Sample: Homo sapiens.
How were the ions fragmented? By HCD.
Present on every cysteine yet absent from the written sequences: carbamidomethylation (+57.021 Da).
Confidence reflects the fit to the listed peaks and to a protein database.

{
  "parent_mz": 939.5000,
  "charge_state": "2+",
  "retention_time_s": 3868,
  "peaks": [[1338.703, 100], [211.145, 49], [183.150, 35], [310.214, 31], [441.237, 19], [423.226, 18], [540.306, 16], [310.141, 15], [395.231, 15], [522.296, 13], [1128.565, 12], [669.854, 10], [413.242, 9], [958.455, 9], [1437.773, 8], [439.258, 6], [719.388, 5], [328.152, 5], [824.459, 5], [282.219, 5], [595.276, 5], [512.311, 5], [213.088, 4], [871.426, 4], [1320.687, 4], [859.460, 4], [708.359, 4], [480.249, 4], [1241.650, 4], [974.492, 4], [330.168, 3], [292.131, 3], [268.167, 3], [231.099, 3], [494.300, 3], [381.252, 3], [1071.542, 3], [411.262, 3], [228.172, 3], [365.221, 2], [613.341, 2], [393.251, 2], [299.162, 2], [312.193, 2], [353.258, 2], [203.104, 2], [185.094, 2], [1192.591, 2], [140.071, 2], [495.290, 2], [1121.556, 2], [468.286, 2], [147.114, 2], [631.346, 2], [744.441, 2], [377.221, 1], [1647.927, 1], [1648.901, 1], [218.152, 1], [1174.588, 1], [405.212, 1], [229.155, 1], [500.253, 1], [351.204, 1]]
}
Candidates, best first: {"ETPIVPLGLSYIDDFAK": "45%", "ETPIVPLGISYIDDFAK": "45%"}
Neutral mass: 1876.985 Da
Matched peaks, assuming the first:
* 147.114 = y1
* 183.150 = int(PI-CO)
* 203.104 = a2
* 211.145 = int(PI)
* 213.088 = b2-H2O
* 218.152 = y2
* 231.099 = b2
* 268.167 = int(PLG)
* 310.141 = b3-H2O
* 310.214 = int(PIV)
* 312.193 = int(TPI)
* 328.152 = b3
* 365.221 = y3
* 381.252 = int(PLGL)
* 411.262 = int(TPIV)
* 413.242 = a4
* 423.226 = b4-H2O
* 441.237 = b4
* 468.286 = int(PLGLS)
* 480.249 = y4
* 512.311 = a5
* 522.296 = b5-H2O
* 540.306 = b5
* 595.276 = y5
* 631.346 = int(PLGLSY)
* 669.854 = y12^2+
* 708.359 = y6
* 719.388 = y13^2+
* 824.459 = y15^2+
* 871.426 = y7
* 958.455 = y8
* 1071.542 = y9
* 1128.565 = y10
* 1241.650 = y11
* 1320.687 = y12-H2O
* 1338.703 = y12
* 1437.773 = y13